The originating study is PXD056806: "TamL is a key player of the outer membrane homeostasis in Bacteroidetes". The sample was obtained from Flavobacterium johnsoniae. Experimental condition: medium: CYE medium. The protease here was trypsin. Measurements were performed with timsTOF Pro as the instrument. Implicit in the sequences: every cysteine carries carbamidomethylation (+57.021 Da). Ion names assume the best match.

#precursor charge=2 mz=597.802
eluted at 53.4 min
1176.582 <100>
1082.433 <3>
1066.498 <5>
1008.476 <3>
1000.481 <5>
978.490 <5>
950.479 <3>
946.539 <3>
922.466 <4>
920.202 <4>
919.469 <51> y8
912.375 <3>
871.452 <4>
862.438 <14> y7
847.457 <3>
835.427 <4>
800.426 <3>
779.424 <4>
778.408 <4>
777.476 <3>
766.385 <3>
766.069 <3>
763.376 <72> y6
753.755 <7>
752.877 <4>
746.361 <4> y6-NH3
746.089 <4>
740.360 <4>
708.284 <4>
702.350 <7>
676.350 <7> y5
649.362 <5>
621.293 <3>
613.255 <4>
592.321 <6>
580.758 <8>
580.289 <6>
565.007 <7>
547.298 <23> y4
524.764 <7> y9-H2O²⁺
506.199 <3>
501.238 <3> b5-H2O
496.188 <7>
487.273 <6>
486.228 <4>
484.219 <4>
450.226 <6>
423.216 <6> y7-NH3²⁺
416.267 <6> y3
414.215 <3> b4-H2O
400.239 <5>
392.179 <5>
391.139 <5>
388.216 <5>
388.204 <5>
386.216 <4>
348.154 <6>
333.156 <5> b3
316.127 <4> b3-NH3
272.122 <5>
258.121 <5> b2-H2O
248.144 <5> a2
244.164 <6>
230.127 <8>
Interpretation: QFGVSEMQIR, 99%
Modified residues: none; Formula: C51H83N15O16S; Calculated monoisotopic mass: 1193.5863 Da; Share of listed intensity explained: 40%; Residues the ladder does not order: Q1-F2, Q8-R10